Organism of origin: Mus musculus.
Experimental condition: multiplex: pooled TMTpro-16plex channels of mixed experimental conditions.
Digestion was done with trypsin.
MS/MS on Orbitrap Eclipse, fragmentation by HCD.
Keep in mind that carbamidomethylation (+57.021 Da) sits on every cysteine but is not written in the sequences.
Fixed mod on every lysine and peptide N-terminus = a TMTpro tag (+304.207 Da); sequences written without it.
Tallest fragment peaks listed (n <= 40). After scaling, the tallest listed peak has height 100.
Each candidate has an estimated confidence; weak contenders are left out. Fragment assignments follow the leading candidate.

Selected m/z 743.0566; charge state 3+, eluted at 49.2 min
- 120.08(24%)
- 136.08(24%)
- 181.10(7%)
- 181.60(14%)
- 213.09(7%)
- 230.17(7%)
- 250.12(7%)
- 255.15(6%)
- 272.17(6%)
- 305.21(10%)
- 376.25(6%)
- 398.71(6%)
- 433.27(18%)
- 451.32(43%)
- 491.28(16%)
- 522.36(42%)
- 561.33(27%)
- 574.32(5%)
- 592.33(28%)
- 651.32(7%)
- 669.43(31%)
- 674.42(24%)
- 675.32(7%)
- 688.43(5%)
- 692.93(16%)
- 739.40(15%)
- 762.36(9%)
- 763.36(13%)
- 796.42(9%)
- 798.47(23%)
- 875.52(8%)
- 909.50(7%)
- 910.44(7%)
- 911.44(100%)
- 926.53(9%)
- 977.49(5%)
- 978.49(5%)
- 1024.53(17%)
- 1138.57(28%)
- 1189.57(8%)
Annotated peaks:
911.44,b6
451.32,y1
522.36,y2
669.43,y3
592.33,b3
1138.57,b8
120.08,imm(F)
136.08,imm(Y)
798.47,y4
1024.53,b7
491.28,b2
739.40,b4
305.21,intact tag
796.42,b5
926.53,y5
909.50,y5-NH3
376.25,b1
574.32,b3-H2O
Interpretation: ADTFGDINYQEFAK
ID confidence: confident
Modified residues: only the fixed ones
Formula: C89[13C]14H153N19[15N]4O31
Precursor error: +1.2 ppm
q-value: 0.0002
Protein match: 116 kDa U5 small nuclear ribonucleoprotein component (Eftud2, O08810)
Position in protein: 327-340
Precursor neutral mass: 2226.148 Da
Specificity: one end was not made by the enzyme
Stretches of unproven order: none